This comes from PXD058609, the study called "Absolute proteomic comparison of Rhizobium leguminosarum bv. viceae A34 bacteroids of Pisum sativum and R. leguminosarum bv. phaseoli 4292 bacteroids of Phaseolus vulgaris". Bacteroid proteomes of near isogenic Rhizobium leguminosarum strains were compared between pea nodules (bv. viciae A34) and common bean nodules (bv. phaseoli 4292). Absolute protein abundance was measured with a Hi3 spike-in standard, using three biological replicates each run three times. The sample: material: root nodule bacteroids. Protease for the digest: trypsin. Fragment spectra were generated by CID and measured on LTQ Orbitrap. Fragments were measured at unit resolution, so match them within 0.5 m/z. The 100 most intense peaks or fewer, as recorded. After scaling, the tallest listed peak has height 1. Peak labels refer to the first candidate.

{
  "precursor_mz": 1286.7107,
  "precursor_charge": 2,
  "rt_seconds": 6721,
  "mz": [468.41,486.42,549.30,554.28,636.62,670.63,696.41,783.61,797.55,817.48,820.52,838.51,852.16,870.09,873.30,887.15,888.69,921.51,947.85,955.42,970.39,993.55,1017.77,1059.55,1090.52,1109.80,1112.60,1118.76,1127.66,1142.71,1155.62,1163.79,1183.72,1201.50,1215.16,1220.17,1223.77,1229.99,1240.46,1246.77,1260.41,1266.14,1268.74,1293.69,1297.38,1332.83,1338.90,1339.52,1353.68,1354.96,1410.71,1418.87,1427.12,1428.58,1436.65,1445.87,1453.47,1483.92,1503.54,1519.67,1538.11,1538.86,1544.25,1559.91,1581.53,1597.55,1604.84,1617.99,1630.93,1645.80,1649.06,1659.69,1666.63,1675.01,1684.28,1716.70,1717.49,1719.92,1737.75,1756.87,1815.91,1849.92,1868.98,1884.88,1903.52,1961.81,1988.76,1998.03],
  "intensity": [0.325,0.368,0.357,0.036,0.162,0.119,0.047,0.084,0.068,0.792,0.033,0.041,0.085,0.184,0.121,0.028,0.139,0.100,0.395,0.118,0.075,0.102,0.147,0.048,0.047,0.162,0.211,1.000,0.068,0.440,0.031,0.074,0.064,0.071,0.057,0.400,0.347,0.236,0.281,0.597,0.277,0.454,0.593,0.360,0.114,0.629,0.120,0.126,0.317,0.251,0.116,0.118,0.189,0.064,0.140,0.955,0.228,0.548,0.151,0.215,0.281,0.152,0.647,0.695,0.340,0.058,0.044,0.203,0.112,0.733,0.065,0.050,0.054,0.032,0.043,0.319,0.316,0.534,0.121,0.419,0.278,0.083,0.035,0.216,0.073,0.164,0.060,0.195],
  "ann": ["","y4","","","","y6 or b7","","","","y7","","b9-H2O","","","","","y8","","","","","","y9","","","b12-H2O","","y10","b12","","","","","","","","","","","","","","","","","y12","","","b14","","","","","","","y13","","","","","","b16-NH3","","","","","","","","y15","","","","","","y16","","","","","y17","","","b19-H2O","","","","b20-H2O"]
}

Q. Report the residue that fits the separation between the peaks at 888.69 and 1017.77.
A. Taking the difference yields 129.08, in agreement with glutamate (E), residue mass 129.04.

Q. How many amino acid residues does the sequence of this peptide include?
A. A total of 25 residues.

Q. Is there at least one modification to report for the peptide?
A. Yes. Mods: oxidation on M19.

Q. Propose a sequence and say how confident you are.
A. TALQNAASVASLLITTEAM(+15.99)IAELPK - 90%